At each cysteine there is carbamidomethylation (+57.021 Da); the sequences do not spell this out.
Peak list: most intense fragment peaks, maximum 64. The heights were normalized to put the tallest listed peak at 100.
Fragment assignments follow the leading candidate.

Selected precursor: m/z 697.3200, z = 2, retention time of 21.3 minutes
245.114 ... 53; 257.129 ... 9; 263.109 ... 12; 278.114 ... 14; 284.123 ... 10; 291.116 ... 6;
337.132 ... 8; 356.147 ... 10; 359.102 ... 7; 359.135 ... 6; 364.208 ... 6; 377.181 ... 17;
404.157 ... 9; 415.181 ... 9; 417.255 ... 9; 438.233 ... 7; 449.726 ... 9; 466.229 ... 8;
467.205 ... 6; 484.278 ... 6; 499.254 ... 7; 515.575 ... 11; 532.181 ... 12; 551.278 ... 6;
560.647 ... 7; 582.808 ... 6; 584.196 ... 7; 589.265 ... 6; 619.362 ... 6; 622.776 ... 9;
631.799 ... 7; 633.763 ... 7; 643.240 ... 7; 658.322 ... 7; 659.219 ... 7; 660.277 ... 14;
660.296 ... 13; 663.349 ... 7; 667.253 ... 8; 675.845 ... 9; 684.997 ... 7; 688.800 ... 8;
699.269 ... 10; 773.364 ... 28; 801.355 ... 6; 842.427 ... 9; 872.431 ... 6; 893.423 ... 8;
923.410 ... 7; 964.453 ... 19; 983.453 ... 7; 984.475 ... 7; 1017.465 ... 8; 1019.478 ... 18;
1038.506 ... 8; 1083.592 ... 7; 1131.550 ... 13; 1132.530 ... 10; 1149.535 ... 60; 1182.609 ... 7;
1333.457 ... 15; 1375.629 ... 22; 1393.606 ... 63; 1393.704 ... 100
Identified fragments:
y(2)+ 245.114
b(3)+ 278.114
y(3)-NH3+ 356.147
b(4)+ 377.181
internal KDC 404.157
y(12)-NH3++ 660.296
p-NH3++ 688.800
b(8)+ 893.423
b(9)+ 964.453
y(9)+ 1017.465
b(11)+ 1149.535
Potential peptides:
  GGYVLKDCAGQPE (confidence 70%)
  another sequence or form (confidence 30%)
Observed mass: 1392.625 Da

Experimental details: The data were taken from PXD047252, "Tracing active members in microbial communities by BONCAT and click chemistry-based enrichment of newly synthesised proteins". Species in the dataset: Saccharomyces cerevisiae and Escherichia coli str. K-12 substr. W3110. Protease: trypsin. Measurements were performed with Bruker Daltonics timsTOF series as the instrument.